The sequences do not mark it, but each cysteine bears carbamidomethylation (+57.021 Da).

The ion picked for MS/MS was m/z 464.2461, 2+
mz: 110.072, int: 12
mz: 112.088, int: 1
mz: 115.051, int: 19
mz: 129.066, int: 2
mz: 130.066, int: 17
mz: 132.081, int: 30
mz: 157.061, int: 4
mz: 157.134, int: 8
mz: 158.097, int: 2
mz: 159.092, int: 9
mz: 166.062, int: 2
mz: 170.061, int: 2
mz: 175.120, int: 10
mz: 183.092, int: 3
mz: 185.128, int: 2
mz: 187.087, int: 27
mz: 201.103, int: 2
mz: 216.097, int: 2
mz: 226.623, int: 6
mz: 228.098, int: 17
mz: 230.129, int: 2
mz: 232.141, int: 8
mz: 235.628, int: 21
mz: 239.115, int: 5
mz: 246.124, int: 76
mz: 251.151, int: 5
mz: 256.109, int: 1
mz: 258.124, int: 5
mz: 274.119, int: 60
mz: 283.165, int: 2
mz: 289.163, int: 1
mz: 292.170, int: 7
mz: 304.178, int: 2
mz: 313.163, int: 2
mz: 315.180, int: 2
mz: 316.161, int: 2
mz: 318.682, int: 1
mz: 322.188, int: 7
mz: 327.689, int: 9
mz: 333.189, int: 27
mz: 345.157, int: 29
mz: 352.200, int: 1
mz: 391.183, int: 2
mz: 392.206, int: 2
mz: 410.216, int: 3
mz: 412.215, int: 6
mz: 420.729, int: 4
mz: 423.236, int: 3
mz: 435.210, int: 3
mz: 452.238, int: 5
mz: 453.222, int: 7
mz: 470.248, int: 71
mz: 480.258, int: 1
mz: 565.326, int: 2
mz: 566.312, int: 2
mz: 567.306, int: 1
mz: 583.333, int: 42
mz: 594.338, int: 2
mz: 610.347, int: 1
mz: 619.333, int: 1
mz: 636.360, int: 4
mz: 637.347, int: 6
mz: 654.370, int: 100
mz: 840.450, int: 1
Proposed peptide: SWAIHTGR [99%]
Modifications: none
Formula: C41H62N14O11
Matched intensity: 79%
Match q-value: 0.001
Protein match: Interferon regulatory factor 1 (IRF1, P10914)
Location: 57-64
Protein's organism: Homo sapiens
Precursor neutral mass: 926.478 Da
Stretches of unproven order: none
Peak identities:
| m/z | ion |
|---|---|
| 110.072 | imm(H) |
| 112.088 | imm(R-NH3) |
| 157.134 | int(AI-CO) |
| 159.092 | imm(W) |
| 175.120 | y1 |
| 185.128 | int(AI) |
| 226.623 | y4-H2O^2+ |
| 230.129 | int(WA-CO) |
| 232.141 | y2 |
| 235.628 | y4^2+ |
| 239.115 | int(HT) |
| 246.124 | a2 |
| 251.151 | int(IH) |
| 256.109 | b2-H2O |
| 258.124 | int(WA) |
| 274.119 | b2 |
| 283.165 | y5-H2O^2+ |
| 292.170 | y5^2+ |
| 315.180 | y3-H2O |
| 316.161 | y3-NH3 |
| 318.682 | y6-H2O^2+ |
| 322.188 | int(AIH) |
| 327.689 | y6^2+ |
| 333.189 | y3 |
| 345.157 | b3 |
| 352.200 | int(IHT) |
| 412.215 | y7-NH3^2+ |
| 420.729 | y7^2+ |
| 423.236 | int(AIHT) |
| 452.238 | y4-H2O |
| 453.222 | y4-NH3 |
| 470.248 | y4 |
| 565.326 | y5-H2O |
| 583.333 | y5 |
| 636.360 | y6-H2O |
| 637.347 | y6-NH3 |
| 654.370 | y6 |
| 840.450 | y7 |

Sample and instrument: Organism: Homo sapiens. The protease used was trypsin. Mass spectrometer Q Exactive HF-X, fragmentation HCD.